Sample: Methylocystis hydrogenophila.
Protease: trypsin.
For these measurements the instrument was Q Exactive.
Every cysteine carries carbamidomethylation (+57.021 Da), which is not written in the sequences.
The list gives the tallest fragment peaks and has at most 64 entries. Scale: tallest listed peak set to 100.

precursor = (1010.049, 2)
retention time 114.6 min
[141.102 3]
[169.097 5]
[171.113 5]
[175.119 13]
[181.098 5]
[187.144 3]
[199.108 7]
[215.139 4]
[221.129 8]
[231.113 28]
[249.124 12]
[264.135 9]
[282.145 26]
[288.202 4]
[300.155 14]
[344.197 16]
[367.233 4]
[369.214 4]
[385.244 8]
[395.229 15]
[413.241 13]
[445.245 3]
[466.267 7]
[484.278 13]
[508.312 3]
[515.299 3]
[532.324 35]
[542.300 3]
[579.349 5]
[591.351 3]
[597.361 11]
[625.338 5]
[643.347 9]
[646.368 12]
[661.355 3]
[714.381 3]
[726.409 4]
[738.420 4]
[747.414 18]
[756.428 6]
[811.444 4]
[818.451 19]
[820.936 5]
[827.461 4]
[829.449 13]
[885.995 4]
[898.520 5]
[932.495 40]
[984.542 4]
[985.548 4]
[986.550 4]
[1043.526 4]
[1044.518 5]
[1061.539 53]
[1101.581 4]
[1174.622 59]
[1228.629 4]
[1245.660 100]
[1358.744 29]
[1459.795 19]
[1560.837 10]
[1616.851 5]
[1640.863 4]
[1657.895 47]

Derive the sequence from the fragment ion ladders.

Precursor record: m/z 1010.049 | charge 2+ | neutral mass 2018.083 Da.

y-ion ladder, read starting at the C-terminus, from H2O plus a proton (19.018):
y1 175.119: +156.101 = R
y2 288.202: +113.083 = L/I
y4 532.324: +244.122 = possibly F + P, or L/I + M (order not shown)
y5 646.368: +114.044 = N
y6 747.414: +101.046 = T
y7 818.451: +71.037 = A
y8 932.495: +114.044 = N
y9 1061.539: +129.044 = E
y10 1174.622: +113.083 = L/I
y11 1245.660: +71.038 = A
y12 1358.744: +113.084 = L/I
y13 1459.795: +101.051 = T
y14 1560.837: +101.042 = T
y15 1657.895: +97.058 = P
Gap between the last y ion and the whole peptide (MH+): 361.20 = a stretch that the mass alone does not identify

From a start of one proton (1.007), the b ions read from the N-terminal end:
b2 249.124: +248.117 = possibly F + T (order not shown)
b 661.355: +412.231 = a stretch that the mass alone does not identify

Between the cleavages of b 249.124 and y 1657.895, by the precursor mass: 113.08 = L/I

Result: [248.117]LPTTLALENATN[244.122]LR, incomplete where a mass is shown. L stands for leucine or isoleucine, which have the same mass.

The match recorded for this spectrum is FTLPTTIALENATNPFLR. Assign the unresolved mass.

The gap of 248.117 is FT, calculated 248.116.
The gap of 244.122 is PF, calculated 244.121.
The peptide's calculated mass is 2018.084 Da.

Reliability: 99%
Peak identities:
internal PT-CO: 171.113
y1: 175.119
internal PT-H2O: 181.098
internal TL-CO: 187.144
internal PT: 199.108
internal TL: 215.139
a2: 221.129
b2-H2O: 231.113
b2: 249.124
internal PTT-H2O: 282.145
y2: 288.202
internal PTT: 300.155
b3-H2O: 344.197
internal TLPT: 413.241
internal PTTIA: 484.278
y4-NH3: 515.299
y4: 532.324
b5-H2O: 542.300
internal PTTIAL: 597.361
b6-H2O: 643.347
y5: 646.368
b6: 661.355
y6: 747.414
b7-H2O: 756.428
y7: 818.451
y15-NH3++: 820.936
b8-H2O: 827.461
y15++: 829.449
y16++: 885.995
y8: 932.495
y9-H2O: 1043.526
y9-NH3: 1044.518
y9: 1061.539
y10: 1174.622
y11-NH3: 1228.629
y11: 1245.660
y12: 1358.744
y13: 1459.795
y14: 1560.837
y15-NH3: 1640.863
y15: 1657.895